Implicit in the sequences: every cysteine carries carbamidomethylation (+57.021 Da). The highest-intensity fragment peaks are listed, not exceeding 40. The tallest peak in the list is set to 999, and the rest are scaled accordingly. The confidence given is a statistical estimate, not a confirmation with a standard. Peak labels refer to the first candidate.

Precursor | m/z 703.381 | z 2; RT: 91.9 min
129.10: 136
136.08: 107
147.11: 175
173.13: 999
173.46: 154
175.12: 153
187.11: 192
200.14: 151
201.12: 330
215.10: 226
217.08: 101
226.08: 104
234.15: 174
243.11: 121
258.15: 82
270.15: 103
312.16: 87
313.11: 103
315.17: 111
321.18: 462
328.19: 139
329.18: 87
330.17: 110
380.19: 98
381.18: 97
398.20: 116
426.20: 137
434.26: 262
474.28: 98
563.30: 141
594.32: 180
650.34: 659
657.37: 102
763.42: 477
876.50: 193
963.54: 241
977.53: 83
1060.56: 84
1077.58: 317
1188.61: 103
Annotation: {"y1 +K": 147.11, "y2 +S": 234.15, "y3 +S": 321.18, "y4 +I": 434.26, "y5 +E": 563.30, "y6 +S": 650.34, "y7 +I": 763.42, "y8 +L": 876.50, "y9 +S": 963.54, "y10 +N": 1077.58, "b2 +SL": 201.12, "b3 +Q": 329.18, "y1-H2O": 129.10, "y10-NH3": 1060.56, "y11-NH3": 1188.61, "y11-H2O++": 594.32, "b3-NH3": 312.16, "b4-NH3": 426.20, "a2": 173.13, "int SE": 217.08, "int QN": 243.11, "int NSL": 315.17, "int ISE": 330.17}
Peptide call: SLQNSLISEISSK, probability 0.99
Calculated monoisotopic mass: 1404.7460 Da; Share of listed intensity explained: 73%; Bond coverage: 11 of 12; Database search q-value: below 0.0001; Protein match: Transcriptional repressor NrdR (nrdR, Q8R605); Stretches of unproven order: S1-L2

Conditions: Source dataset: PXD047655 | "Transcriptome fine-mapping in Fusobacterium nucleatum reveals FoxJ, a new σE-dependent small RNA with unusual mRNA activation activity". The biological material was derived from Fusobacterium nucleatum subsp. nucleatum ATCC 23726. Sample details: strain: ATCC 23726; material: cells; genome: NZ_CP028109.1. Proteolysis: trypsin. Fragmentation was carried out by HCD, with Orbitrap Fusion as the instrument.